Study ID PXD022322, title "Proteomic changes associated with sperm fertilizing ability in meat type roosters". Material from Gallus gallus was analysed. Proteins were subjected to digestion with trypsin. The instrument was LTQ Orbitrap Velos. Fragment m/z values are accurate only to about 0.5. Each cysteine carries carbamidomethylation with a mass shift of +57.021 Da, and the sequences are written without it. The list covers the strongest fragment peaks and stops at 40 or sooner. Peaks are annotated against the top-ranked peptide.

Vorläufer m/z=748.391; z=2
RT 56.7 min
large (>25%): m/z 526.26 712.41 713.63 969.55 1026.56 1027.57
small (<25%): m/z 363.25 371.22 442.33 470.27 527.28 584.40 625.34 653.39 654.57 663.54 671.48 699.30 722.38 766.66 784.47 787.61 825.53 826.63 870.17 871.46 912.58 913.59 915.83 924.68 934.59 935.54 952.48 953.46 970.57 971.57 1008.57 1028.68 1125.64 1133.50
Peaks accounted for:
mz,ion
363.25,y3+ +STR
526.26,y4+ +Y
625.34,y5+ +V
712.41,y6+ +S
825.53,y7+ +L
912.58,y8+ +S
969.55,y9+ +G
1026.56,y10+ +G
1125.64,y11+ +V
663.54,y13++ +EA
371.22,b4+
470.27,b5+ +V
527.28,b6+ +G
584.40,b7+ +G
671.48,b8+ +S
784.47,b9+ +L
871.46,b10+ +S
970.57,b11+ +V
1133.50,b12+ +Y
1008.57,y10-H2O+
653.39,b8-H2O+
442.33,a5+
826.63,y7+ 13C
913.59,y8+ 13C
971.57,b11+ 13C
1027.57,y10+ 13C
Match: GIEAVGGSLSVYSTR
Reliability: 0.99
Molecular formula: C64H106N18O23 | Intensity explained: 81% | Bond coverage: 10 of 14 | Observed mass: 1494.767 Da